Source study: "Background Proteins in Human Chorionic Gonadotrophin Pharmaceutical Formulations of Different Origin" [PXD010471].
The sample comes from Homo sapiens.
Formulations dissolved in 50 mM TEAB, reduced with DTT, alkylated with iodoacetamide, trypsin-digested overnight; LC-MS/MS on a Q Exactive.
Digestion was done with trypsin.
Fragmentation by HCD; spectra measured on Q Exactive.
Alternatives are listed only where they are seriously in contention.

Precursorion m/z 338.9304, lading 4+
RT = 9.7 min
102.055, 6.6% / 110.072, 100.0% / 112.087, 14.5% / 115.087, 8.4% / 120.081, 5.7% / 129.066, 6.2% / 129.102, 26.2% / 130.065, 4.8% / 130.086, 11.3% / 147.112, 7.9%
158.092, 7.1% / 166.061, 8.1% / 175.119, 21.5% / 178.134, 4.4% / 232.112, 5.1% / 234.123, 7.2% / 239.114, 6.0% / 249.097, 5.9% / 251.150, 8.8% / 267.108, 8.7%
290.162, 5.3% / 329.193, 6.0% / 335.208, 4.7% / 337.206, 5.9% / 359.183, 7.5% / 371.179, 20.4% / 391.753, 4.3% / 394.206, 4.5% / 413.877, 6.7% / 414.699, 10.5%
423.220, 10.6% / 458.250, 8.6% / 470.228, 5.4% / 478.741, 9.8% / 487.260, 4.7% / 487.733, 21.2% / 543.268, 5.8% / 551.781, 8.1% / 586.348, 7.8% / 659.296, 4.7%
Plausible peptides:
  LHEQCRPWRK - 99%
Elemental formula: C59H93N21O14S
Monoisotopic mass: 1351.6932 Da
Precursor mass error: -0.5 ppm
Bonds covered: 5 of 9
From protein: Folate receptor alpha (FOLR1, P15328)
Species: Homo sapiens
Fragment matches:
Imm-H 110.07
y1-H2O 129.10
Imm-R-NH3 112.09
y1-NH3 130.09
b2 251.15
y8^2+ 551.78
y1 147.11
y4 586.35
y9^3+ 413.88
Imm-E 102.06
y8-NH3^2+ 543.27
y7^2+ 487.26